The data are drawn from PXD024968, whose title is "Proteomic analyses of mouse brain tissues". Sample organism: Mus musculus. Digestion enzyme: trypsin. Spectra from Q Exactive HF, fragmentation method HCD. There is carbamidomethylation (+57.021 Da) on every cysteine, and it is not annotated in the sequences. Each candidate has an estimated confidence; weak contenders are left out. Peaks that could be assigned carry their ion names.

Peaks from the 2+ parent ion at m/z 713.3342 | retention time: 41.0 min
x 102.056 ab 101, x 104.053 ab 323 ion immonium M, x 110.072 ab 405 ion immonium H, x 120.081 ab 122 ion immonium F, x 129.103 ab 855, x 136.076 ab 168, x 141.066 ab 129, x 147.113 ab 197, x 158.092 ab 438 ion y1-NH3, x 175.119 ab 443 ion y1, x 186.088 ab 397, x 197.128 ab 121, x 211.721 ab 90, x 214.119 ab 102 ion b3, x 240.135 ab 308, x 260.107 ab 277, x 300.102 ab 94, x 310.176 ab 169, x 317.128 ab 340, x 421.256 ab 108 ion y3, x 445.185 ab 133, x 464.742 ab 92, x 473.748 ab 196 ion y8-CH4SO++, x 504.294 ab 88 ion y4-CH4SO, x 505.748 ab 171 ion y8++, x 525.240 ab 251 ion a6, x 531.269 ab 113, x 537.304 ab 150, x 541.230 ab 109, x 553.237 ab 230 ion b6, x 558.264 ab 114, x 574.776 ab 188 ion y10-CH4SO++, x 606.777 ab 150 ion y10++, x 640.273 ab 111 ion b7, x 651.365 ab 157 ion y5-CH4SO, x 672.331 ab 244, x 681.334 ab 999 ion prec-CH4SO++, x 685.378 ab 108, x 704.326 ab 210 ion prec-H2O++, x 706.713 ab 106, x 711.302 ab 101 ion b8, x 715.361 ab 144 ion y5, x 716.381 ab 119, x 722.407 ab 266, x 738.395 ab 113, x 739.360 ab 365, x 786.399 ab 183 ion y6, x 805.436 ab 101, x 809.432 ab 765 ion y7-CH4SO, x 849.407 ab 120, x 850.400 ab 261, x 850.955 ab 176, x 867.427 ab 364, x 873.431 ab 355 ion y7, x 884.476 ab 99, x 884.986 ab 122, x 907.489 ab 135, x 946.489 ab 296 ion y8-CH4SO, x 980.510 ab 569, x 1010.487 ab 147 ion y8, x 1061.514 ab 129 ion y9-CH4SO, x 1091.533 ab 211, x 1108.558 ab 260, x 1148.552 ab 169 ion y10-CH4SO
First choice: GGVSDHSAFM(+15.99)FVR
Estimated probability: 0.99
PTMs: oxidation on M10; Molecular formula: C62H92N18O19S; Calculated monoisotopic mass: 1424.6507 Da; Precursor error: +2.2 ppm; Explained intensity: 48%; Cleavages seen: 7 of 12; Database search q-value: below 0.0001; Protein match: Myomesin 2 (Myom2, Q14BI5); Neutral mass: 1424.654 Da
Another precursor seems to contribute: NAMQIQSDNLYK/2 at m/z 712.85, with y1 147.113, b2 186.088, y2 310.176, b3 317.128, b4 445.185, y4 537.304, y6 739.360, y7 867.427, y8 980.510, y9 1108.558